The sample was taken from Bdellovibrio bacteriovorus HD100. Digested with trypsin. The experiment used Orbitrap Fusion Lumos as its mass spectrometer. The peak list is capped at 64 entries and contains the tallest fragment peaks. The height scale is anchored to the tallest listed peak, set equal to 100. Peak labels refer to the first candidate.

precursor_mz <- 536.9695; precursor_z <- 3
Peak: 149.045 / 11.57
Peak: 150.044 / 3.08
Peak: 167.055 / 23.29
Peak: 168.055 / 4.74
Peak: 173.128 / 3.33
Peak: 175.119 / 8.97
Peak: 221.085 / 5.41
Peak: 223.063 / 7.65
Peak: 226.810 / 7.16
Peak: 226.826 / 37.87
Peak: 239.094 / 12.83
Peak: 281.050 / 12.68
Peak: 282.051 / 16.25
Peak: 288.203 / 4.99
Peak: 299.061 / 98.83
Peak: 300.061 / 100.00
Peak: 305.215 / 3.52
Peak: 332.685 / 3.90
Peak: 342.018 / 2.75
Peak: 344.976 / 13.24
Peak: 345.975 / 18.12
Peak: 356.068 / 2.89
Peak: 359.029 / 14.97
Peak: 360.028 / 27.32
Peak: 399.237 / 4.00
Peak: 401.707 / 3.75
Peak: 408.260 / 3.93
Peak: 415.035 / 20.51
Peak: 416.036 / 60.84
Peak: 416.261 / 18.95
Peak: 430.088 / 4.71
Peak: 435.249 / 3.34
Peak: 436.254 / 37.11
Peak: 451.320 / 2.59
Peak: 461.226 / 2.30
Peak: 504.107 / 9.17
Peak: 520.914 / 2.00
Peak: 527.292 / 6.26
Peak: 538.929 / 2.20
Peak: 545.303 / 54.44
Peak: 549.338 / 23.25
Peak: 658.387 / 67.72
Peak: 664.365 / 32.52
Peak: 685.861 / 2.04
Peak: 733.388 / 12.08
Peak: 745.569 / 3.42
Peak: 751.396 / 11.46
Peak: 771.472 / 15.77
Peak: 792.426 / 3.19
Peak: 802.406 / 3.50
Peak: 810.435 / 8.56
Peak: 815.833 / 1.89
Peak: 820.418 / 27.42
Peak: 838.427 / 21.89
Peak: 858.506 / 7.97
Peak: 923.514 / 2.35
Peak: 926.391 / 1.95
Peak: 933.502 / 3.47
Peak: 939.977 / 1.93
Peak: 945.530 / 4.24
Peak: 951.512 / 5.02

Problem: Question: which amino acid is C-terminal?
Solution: Arginine (R).

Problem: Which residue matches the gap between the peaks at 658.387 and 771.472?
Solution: The peaks are 113.085 apart, matching leucine or isoleucine (L/I) with residue mass 113.084.

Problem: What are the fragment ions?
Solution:
ion	m/z
y1 +R	175.119
y2 +L	288.203
y3 +Q	416.261
y4 +E	545.303
y5 +L	658.387
y6 +L	771.472
y7 +S	858.506
y8 +S	945.530
b1 +[+304.2071]-M	436.254
b2 +L	549.338
b3 +D	664.365
b4 +S	751.396
b5 +S	838.427
b6 +L	951.512
y3-NH3	399.237
y4-H2O	527.292
b4-H2O	733.388
b5-H2O	820.418
b6-H2O	933.502
a1	408.260
a5	810.435
a6	923.514
whole tag	305.215

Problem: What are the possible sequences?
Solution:
1) [+304.2071]-MLDSSLLEQLR (almost certain)